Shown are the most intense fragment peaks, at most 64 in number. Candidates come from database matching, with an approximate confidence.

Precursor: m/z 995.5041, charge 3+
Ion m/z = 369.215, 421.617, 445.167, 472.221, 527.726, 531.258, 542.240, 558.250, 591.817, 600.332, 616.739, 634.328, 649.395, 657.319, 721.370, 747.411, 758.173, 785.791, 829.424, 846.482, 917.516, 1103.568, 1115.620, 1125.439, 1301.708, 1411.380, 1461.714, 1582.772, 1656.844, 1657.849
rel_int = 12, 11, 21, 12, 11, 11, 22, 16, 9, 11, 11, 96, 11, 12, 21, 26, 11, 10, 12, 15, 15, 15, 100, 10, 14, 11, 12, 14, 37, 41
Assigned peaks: 634.33 -> y5; 747.41 -> y6; 846.48 -> y7; 917.52 -> y8; 1115.62 -> y10; 1656.84 -> y15; 445.17 -> b4; 558.25 -> b5; 657.32 -> b6; 369.22 -> PTAV internal; 472.22 -> PTC(+57.02)I internal; 542.24 -> PVC(+57.02)GQ internal; 1657.85 -> y15 isotope
Leading candidate: SNNEIVISPTC(+57.02)IPVC(+57.02)GQPTAVIPAYQR (90%)
Modified residues: carbamidomethylation on C11 and carbamidomethylation on C15
Matched intensity: 68%
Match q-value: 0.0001
Source protein: Vitamin K-dependent protein C (LOC115567220, A0A671WK41)
Neutral mass: 2983.490 Da
Order not fixed by the main ion series: S1-E4, I7-I12, P13-Q17, P18-T19, P23-R27

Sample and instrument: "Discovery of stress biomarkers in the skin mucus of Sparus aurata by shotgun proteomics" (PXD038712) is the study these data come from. Material from Sparus aurata was analysed. Recorded for this sample: material: skin mucus; treatment: hypoxia. The digesting enzyme was trypsin. Instrument for these spectra: Q Exactive.